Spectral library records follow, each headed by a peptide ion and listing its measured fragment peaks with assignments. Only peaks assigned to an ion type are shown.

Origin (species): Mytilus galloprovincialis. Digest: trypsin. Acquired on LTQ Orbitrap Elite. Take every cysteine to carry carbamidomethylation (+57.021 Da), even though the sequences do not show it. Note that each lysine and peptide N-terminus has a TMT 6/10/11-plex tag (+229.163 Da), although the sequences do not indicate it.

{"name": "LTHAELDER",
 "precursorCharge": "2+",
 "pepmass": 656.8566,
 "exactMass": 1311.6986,
 "peak_list": {"110.071": [16, "Imm-H"],"175.119": [43, "y(1)+"],"230.171": [70, "tag ion"],"287.134": [16, "y(2)-NH3+"],"304.162": [100, "y(2)+"],"315.260": [16, "a(1)+"],"343.254": [17, "b(1)+"],"444.301": [24, "b(2)+"],"581.361": [24, "b(3)+"],"732.349": [23, "y(6)+"],"753.448": [23, "a(5)+"],"781.438": [22, "b(5)+"],"970.454": [20, "y(8)+"],"1009.550": [37, "b(7)+"]}}
P(correct): 0.99

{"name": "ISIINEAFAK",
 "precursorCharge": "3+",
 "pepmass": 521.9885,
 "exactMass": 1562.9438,
 "peak_list": {"102.055": [45, "Imm-E"],"120.081": [88, "Imm-F"],"230.170": [43, "tag ion"],"376.277": [58, "y(1)+"],"430.288": [32, "b(2)+"],"447.314": [49, "y(2)+"],"543.372": [100, "b(3)+"],"594.383": [59, "y(3)+"],"656.457": [58, "b(4)+"],"770.495": [81, "b(5)+"]}}
P(correct): 0.99

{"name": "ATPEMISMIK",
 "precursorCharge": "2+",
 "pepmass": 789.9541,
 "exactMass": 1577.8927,
 "peak_list": {"230.170": [100, "tag ion"],"273.212": [16, "a(1)+"],"301.207": [18, "b(1)+"],"374.260": [16, "a(2)+"],"376.275": [41, "y(1)+"],"402.254": [27, "b(2)+"],"628.347": [15, "b(4)+"],"707.430": [15, "y(4)+"],"759.385": [26, "b(5)+"],"951.547": [13, "y(6)+"],"959.503": [16, "b(7)+"],"1177.649": [41, "y(8)+"]}}
P(correct): 0.99